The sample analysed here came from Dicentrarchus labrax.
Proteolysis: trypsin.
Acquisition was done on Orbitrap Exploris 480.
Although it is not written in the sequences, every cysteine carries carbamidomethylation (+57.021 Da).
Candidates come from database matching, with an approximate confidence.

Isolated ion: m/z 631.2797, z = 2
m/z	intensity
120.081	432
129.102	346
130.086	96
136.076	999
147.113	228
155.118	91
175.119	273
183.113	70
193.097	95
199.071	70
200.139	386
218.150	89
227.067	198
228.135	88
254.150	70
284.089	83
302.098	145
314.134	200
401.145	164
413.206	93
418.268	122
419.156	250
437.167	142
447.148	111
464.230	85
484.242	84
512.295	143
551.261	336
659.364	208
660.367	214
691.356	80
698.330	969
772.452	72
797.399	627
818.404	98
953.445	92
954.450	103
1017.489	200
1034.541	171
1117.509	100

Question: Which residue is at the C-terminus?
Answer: R = arginine.

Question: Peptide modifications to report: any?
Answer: No, none to report.

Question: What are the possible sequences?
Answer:
* EDGYVFSSAMR, probability 99%

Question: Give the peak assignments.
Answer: immonium Y (136.076), y6 (698.330), y7 (797.399), immonium F (120.081), y5 (551.261), y1 (175.119), y9 (1017.489), b2-H2O (227.067), b3 (302.098), b4-H2O (447.148), y4 (464.230), b3-H2O (284.089)

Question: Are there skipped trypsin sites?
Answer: Zero missed sites.

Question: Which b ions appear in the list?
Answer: b3.

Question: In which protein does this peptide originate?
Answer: Complement C3 (LOC127354389, A0A8C4HN87), residues 1104 to 1114.

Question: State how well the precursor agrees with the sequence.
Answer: The error is +0.3 ppm, given a calculated m/z of 631.2795.